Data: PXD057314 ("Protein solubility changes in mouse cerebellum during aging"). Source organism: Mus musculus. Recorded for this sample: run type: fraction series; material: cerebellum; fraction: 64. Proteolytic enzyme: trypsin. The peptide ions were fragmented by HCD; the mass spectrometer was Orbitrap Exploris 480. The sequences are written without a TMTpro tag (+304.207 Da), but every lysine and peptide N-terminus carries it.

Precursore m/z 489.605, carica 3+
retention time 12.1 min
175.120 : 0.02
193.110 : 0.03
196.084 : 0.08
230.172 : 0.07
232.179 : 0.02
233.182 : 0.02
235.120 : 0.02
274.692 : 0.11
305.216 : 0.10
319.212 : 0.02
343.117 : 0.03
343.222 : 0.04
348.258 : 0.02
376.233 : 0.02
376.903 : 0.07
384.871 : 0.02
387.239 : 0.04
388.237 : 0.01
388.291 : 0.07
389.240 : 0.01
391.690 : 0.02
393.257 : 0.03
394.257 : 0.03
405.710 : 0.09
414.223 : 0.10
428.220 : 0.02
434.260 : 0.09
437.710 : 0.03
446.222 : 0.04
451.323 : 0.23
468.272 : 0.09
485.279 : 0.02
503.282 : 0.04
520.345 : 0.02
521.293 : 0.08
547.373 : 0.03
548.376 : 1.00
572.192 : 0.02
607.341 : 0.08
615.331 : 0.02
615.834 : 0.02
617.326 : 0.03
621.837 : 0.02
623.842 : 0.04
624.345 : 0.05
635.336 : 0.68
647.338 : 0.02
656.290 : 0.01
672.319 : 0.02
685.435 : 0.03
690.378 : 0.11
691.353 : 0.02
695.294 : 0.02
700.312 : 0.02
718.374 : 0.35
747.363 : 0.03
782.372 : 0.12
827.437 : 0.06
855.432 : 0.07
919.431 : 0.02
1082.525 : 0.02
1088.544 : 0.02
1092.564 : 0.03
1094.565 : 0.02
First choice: ESNM(+15.99)HPK (99%)
Modified residues: oxidation on M4
Molecular formula: C50[13C]14H105N13[15N]4O19S
Monoisotopic mass: 1465.7844 Da
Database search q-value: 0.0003
From protein: RAB7A-interacting MON1-CCZ1 complex subunit 1 (Rimoc1, Q8BR90)
Position in protein: 112-118
Order taken from the database: none
Peak labels:
175.120 : 0.02 [?]
193.110 : 0.03 [?]
196.084 : 0.08 [?]
230.172 : 0.07 [?]
232.179 : 0.02 [?]
233.182 : 0.02 [?]
235.120 : 0.02 [HP internal]
274.692 : 0.11 [y(2)^2+]
305.216 : 0.10 [whole tag]
319.212 : 0.02 [?]
343.117 : 0.03 [?]
343.222 : 0.04 [y(3)^2+]
348.258 : 0.02 [?]
376.233 : 0.02 [?]
376.903 : 0.07 [?]
384.871 : 0.02 [?]
387.239 : 0.04 [?]
388.237 : 0.01 [?]
388.291 : 0.07 [?]
389.240 : 0.01 [?]
391.690 : 0.02 [?]
393.257 : 0.03 [?]
394.257 : 0.03 [?]
405.710 : 0.09 [?]
414.223 : 0.10 [?]
428.220 : 0.02 [?]
434.260 : 0.09 [b(1)]
437.710 : 0.03 [?]
446.222 : 0.04 [?]
451.323 : 0.23 [y(1)]
468.272 : 0.09 [p-64^3+]
485.279 : 0.02 [?]
503.282 : 0.04 [b(2)-18]
520.345 : 0.02 [?]
521.293 : 0.08 [b(2)]
547.373 : 0.03 [?]
548.376 : 1.00 [y(2)]
572.192 : 0.02 [?]
607.341 : 0.08 [a(3)]
615.331 : 0.02 [?]
615.834 : 0.02 [?]
617.326 : 0.03 [b(3)-18]
621.837 : 0.02 [?]
623.842 : 0.04 [?]
624.345 : 0.05 [?]
635.336 : 0.68 [b(3)]
647.338 : 0.02 [?]
656.290 : 0.01 [?]
672.319 : 0.02 [?]
685.435 : 0.03 [y(3)]
690.378 : 0.11 [?]
691.353 : 0.02 [?]
695.294 : 0.02 [?]
700.312 : 0.02 [?]
718.374 : 0.35 [b(4)-64]
747.363 : 0.03 [?]
782.372 : 0.12 [b(4)]
827.437 : 0.06 [?]
855.432 : 0.07 [b(5)-64]
919.431 : 0.02 [b(5)]
1082.525 : 0.02 [?]
1088.544 : 0.02 [?]
1092.564 : 0.03 [?]
1094.565 : 0.02 [?]